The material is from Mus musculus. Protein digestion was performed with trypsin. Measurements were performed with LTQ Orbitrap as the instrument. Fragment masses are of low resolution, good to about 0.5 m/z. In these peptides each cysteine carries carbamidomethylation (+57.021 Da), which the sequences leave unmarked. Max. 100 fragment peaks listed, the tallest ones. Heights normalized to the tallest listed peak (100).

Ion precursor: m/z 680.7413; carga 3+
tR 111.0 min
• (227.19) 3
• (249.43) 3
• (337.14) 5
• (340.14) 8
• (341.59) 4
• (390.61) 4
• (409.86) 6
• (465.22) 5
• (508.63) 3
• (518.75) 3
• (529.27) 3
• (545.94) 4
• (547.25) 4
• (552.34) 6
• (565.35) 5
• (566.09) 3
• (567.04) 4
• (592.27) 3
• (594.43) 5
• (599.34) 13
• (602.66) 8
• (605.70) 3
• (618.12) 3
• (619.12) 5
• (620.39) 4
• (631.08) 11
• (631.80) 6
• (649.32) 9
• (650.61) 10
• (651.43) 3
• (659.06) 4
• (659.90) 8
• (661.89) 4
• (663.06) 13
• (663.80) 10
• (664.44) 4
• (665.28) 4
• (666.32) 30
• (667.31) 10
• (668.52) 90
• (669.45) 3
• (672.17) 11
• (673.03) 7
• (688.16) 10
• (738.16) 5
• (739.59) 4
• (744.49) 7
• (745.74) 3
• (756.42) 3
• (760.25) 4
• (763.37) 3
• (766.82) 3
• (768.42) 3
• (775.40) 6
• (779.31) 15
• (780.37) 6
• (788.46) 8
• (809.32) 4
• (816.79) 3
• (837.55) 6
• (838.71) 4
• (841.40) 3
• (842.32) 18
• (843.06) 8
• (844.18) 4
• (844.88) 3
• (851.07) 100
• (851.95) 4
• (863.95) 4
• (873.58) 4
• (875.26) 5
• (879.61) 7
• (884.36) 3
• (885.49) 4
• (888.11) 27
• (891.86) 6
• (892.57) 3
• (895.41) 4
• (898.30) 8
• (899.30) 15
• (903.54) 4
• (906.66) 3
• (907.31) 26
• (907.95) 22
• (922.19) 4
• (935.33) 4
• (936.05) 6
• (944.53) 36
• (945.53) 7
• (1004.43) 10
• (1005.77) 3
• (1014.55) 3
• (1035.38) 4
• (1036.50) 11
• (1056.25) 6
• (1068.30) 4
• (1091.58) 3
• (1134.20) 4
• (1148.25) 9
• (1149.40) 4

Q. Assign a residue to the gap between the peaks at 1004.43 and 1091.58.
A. They sit 87.15 apart, and that matches serine (S) (residue mass 87.03).

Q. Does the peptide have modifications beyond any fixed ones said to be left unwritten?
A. Yes. Modification list: a heavy SILAC label on K19.

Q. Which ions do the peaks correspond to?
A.
  337.14 y3 +ALK[Label:13C(6)]
  465.22 y4 +Q
  666.32 y6 +NS
  779.31 y7 +L
  1036.50 y10 +SGL
  851.07 y16²⁺
  907.31 y17²⁺ +L
  340.14 b3 +LLL
  1004.43 b9
  1091.58 b10 +S
  688.16 b13²⁺ +GLL
  888.11 b17²⁺
  944.53 b18²⁺ +L
  649.32 y6-NH3
  842.32 y16-NH3²⁺ or y16-H2O²⁺
  667.31 y6 13C
  780.37 y7 13C

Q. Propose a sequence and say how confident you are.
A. {"LLLPEDPLISGLLNSQALK[Label:13C(6)]": "very strong"}